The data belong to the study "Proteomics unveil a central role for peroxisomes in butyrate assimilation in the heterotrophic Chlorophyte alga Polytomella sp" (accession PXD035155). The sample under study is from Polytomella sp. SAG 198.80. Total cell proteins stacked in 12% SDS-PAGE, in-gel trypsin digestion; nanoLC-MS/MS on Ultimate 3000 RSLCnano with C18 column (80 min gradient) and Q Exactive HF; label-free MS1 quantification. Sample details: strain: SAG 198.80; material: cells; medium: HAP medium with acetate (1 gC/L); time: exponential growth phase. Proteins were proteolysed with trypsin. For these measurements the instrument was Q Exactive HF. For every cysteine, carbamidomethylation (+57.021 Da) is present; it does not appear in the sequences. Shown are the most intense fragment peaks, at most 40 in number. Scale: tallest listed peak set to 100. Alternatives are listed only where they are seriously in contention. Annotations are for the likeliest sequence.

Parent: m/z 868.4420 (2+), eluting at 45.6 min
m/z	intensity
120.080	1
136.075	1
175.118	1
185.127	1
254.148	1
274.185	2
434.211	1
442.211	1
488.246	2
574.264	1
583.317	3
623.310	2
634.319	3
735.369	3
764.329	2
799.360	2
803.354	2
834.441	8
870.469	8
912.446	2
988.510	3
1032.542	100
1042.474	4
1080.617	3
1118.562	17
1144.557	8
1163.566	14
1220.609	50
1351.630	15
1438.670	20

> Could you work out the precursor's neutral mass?
Evaluating 2 × (m/z − 1.00728) gives 1734.869 Da.

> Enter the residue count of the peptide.
17 amino acid residues.

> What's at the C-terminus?
That is arginine (R).

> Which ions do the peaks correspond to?
m/z 175.118: y1
m/z 185.127: b2
m/z 434.211: y4
m/z 634.319: y6
m/z 735.369: y7
m/z 834.441: y8
m/z 1032.542: y10
m/z 1163.566: y11
m/z 1220.609: y12
m/z 1351.630: y13
m/z 1438.670: y14

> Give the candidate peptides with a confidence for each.
1) LALSMGMPTVTTVAGMR: 99%

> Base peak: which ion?
The ion at m/z 1032.542 is y10, corresponding to the last 10 residues (PTVTTVAGMR), charge 1+.